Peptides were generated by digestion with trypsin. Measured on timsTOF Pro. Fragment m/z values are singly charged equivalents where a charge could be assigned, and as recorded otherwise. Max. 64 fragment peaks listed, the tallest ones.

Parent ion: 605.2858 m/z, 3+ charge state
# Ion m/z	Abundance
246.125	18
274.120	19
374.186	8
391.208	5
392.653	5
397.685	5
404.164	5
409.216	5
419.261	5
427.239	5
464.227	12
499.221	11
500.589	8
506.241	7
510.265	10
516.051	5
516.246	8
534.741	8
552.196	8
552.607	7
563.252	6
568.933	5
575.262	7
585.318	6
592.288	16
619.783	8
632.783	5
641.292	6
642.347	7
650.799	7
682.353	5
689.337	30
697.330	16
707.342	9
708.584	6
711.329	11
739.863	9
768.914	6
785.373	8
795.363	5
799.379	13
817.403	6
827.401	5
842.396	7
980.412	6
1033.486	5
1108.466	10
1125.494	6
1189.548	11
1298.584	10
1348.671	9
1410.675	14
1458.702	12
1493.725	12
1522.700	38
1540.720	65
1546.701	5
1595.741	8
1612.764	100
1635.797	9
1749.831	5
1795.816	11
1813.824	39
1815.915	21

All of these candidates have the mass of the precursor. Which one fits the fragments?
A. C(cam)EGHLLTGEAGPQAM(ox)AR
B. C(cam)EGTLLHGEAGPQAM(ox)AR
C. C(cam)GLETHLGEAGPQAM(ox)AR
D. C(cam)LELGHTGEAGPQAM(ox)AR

Answer: D, C(cam)LELGHTGEAGPQAM(ox)AR.

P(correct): 90%
Annotated peaks: 246.125 a2, 274.120 b2, 409.216 internal-LGHT, 464.227 y4, 499.221 b9 2+, 516.246 b4, 534.741 b10 2+, 563.252 b11 2+, 575.262 y5-NH3, 592.288 y5, 689.337 y6, 697.330 y14-H2O 2+, 711.329 b14 2+, 817.403 y8, 827.401 y16 2+, 1125.494 b11, 1298.584 y13, 1522.700 y15-H2O, 1540.720 y15, 1635.797 y16-H2O, 1813.824 prec